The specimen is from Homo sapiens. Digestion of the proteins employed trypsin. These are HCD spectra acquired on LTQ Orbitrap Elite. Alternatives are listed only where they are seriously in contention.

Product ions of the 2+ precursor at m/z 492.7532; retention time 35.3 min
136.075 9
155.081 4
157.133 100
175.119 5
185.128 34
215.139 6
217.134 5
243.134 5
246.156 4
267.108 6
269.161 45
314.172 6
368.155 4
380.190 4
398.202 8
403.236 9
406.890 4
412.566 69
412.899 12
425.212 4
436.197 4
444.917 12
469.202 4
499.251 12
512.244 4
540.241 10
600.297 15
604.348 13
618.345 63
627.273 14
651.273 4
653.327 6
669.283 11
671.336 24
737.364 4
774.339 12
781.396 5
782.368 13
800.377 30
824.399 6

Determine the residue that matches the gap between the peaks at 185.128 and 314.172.
Spacing 129.044 -> glutamate (E), residue mass 129.043.

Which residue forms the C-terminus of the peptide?
Leucine or isoleucine (L/I)

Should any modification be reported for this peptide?
No.

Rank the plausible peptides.
ALEATTEHI
Probability correct: 99%
Next best: none close

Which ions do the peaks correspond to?
* 157.13 = a2+
* 269.16 = y2+
* 185.13 = b2+
* 800.38 = y7+
* 671.34 = y6+
* 600.30 = y5+
* 782.37 = y7-H2O+
* 499.25 = y4+
* 398.20 = y3+
* 653.33 = y6-H2O+
* 267.11 = EH internal
* 215.14 = LE-CO internal
* 314.17 = b3+
* 243.13 = LE internal
* 380.19 = y3-H2O+
* 469.20 = TTEH internal
* 368.16 = TEH internal

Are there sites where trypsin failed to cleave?
It has none.

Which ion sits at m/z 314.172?
Assignment for m/z 314.172: b3+, i.e. the first 3 residues (ALE), charge 1+.

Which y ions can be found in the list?
y2, y3, y4, y5, y6 and y7.